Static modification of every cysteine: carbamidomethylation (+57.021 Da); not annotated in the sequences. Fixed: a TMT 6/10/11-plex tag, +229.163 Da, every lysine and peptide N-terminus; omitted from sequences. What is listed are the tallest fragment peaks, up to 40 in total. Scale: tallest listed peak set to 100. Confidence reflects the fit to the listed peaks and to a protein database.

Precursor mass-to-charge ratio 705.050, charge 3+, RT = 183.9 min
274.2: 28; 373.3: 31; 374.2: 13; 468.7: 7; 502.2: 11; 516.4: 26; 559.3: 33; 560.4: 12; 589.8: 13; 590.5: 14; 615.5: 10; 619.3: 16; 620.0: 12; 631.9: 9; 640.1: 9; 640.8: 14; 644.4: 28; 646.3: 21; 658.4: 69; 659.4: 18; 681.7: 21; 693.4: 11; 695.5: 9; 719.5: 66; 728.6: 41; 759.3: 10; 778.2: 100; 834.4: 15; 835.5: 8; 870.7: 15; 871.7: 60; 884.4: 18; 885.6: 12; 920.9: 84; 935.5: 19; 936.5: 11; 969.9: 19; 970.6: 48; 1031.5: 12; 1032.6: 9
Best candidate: SDILPEFFTQFWVVR
Confidence: very high
Other possibilities: none found
Elemental formula: C100[13C]4H150N21[15N]O25
Matched intensity: 67%
Cleavages seen: 9 of 14
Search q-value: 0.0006
Protein: Splicing factor 3B subunit 1 (PAPYR_8984, A0ABQ8UEZ7)
Organism: Paratrimastix pyriformis
Interpreted peaks:
778.2 b11++
920.9 b13++
658.4 b4
719.5 y11-H2O++
728.6 y11++
559.3 y4
373.3 y3
274.2 y2
516.4 b7++
969.9 b14++
935.5 y7
884.4 b6
659.4 b4 13C
834.4 y6
589.8 b8++
1031.5 b7
560.4 y4 13C
936.5 y7 13C
615.5 y9++
695.5 b10-H2O++
1032.6 b7 13C
835.5 y6 13C
468.7 y7++

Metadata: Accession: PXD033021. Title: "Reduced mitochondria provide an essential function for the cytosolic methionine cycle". This one is from Paratrimastix pyriformis. The sample: material: cells; tmt channels: differential centrifugation subcellular fractions (LOPIT). Digested with trypsin. Fragmentation was carried out by CID, with Orbitrap Fusion as the instrument. Fragment m/z values are accurate only to about 0.5.